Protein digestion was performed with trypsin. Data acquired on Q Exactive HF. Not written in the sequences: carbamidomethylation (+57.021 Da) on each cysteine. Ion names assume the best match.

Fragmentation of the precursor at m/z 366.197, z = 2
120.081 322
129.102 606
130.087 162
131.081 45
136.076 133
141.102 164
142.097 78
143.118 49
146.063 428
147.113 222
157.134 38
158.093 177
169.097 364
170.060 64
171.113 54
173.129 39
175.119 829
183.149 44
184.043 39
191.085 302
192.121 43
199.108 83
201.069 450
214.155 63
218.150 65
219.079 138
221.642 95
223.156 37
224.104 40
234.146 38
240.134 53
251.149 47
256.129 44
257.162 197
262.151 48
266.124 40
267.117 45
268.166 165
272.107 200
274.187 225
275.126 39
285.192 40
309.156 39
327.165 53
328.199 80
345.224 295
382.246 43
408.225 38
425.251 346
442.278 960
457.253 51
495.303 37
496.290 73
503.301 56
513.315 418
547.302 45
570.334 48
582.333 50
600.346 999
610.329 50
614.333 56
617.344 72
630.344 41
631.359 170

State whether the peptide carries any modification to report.
No, nothing to report.

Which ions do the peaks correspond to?
141.10 int. AP-28
143.12 int. AV-28
158.09 y1-17
169.10 int. AP
171.11 int. AV
175.12 y1
191.09 a2
201.07 b2-18
219.08 b2
221.64 y4^2+
240.13 int. APA
256.13 int. SAP
257.16 y5^2+
268.17 int. PAV
272.11 b3-18
274.19 y2
327.17 int. SAPA
328.20 y3-17
345.22 y3
425.25 y4-17
442.28 y4
496.29 y5-17
513.32 y5
582.33 y6-18
600.35 y6

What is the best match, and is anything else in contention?
1. MSAPAVR - 99%

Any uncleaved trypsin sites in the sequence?
None.